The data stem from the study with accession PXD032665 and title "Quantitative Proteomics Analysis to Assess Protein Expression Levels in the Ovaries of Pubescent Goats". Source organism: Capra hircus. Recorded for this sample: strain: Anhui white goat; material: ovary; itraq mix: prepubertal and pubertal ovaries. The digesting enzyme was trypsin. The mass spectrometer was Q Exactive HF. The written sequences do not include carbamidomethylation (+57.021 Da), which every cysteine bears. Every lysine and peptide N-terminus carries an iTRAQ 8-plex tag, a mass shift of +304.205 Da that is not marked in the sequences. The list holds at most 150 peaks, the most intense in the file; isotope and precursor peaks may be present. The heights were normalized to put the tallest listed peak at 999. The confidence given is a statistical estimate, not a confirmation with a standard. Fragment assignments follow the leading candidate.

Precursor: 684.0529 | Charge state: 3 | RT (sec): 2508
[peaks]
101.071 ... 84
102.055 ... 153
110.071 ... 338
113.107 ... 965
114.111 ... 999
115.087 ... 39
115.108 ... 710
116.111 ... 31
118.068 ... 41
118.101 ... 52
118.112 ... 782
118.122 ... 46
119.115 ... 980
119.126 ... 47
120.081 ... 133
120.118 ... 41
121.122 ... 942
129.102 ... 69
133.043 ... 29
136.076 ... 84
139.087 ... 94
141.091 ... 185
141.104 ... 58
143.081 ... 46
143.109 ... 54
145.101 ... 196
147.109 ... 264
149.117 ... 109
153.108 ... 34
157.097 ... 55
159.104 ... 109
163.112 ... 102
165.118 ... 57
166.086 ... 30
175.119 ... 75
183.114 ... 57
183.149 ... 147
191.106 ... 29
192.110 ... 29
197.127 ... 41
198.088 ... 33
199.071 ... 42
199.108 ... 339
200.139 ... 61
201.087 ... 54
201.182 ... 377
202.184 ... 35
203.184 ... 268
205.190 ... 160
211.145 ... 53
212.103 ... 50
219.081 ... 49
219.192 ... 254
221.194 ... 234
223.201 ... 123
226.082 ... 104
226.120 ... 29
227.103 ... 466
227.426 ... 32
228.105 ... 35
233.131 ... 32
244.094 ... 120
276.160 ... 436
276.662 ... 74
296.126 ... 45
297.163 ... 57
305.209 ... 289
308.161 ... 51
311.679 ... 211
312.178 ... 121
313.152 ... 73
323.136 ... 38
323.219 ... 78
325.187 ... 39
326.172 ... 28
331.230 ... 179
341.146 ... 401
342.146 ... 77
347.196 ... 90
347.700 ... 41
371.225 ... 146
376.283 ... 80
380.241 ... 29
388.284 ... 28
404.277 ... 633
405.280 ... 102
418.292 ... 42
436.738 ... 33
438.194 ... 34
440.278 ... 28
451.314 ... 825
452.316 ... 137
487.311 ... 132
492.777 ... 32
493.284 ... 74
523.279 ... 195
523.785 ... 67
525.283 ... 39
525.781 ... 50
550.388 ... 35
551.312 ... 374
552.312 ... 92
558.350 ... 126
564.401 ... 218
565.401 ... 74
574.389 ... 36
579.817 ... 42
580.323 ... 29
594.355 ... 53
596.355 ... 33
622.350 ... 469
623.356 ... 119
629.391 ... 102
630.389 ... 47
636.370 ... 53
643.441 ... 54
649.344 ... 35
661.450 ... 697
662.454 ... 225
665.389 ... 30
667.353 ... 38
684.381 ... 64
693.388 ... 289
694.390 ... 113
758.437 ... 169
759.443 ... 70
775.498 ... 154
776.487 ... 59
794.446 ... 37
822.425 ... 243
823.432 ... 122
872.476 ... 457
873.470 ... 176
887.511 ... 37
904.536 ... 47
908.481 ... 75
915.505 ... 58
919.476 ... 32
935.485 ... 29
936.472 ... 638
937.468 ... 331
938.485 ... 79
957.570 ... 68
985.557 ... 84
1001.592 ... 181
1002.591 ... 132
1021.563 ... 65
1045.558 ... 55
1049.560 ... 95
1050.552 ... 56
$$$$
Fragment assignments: 451.314: y1+ +K; 564.401: y2+ +L; 661.450: y3+ +P; 331.230: y3++; 775.498: y4+ +N; 904.536: y5+ +E; 1001.592: y6+ +P; 404.277: b1+ +V; 551.312: b2+ +M(+15.99); 622.350: b3+ +A; 693.388: b4+ +A; 822.425: b5+ +E; 936.472: b6+ +N; 1049.560: b7+ +I; 643.441: y3-H2O+; 887.511: y5-NH3+; 492.777: y6-NH3++; 558.350: b3-CH4SO+; 629.391: b4-CH4SO+; 872.476: b6-CH4SO+; 985.557: b7-CH4SO+; 376.283: a1+; 594.355: a3+; 665.389: a4+; 908.481: a6+; 1021.563: a7+; 323.136: int(PEN-H2O); 325.187: int(NIP); 341.146: int(PEN); 438.194: int(PENP); 102.055: imm. E; 305.209: intact tag; 113.107: reporter; 114.111: reporter; 115.108: reporter; 116.111: reporter; 118.101: reporter; 118.112: reporter; 118.122: reporter; 119.115: reporter; 120.118: reporter; 121.122: reporter; 342.146: int(PEN) 13C; 405.280: b1+ 13C; 452.316: y1+ 13C; 552.312: b2+ 13C; 565.401: y2+ 13C; 623.356: b3+ 13C; 630.389: b4-CH4SO+ 13C; 662.454: y3+ 13C; 694.390: b4+ 13C; 823.432: b5+ 13C; 937.468: b6+ 13C; 1002.591: y6+ 13C
ID: VM(+15.99)AAENIPENPLK
Probability: 99%
Also possible: none close
Modifications: oxidation on M2
Molecular formula: C76[13C]14H152N22[15N]2O27S
Calculated monoisotopic mass: 2049.1390 Da
Precursor mass error: -1.0 ppm
Bond coverage: 12 of 12
Precursor neutral mass: 2049.137 Da
Residues whose order the peaks leave open: none